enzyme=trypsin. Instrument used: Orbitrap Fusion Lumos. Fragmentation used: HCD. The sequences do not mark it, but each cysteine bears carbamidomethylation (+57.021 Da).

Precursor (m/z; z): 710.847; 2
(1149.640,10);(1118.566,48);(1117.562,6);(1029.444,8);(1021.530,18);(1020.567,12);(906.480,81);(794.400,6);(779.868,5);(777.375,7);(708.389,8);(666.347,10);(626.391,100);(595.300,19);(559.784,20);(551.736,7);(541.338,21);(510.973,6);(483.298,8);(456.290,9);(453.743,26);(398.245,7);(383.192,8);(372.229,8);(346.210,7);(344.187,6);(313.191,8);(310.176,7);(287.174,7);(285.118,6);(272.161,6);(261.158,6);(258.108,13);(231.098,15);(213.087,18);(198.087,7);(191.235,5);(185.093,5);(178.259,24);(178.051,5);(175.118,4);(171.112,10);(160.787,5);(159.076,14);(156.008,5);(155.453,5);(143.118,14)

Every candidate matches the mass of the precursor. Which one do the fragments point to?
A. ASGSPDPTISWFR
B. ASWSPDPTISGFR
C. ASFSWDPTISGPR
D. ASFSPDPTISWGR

The answer is A.

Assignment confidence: very strong, 99%
Fragment assignments: 159.076 [b2]; 175.118 [y1]; 198.087 [b3-18]; 285.118 [b4-18]; 453.743 [y7^2]; 559.784 [y9^2]; 595.300 [y4]; 708.389 [y5]; 906.480 [y7]; 1021.530 [y8]; 1118.566 [y9]
Further peaks fit a co-eluting peptide: AVTEILQDIQYK, 2+, precursor 710.89. Ions: 171.112 [b2]; 272.161 [b3]; 310.176 [y2]; 666.347 [y5]; 794.400 [y6]; 1020.567 [y8]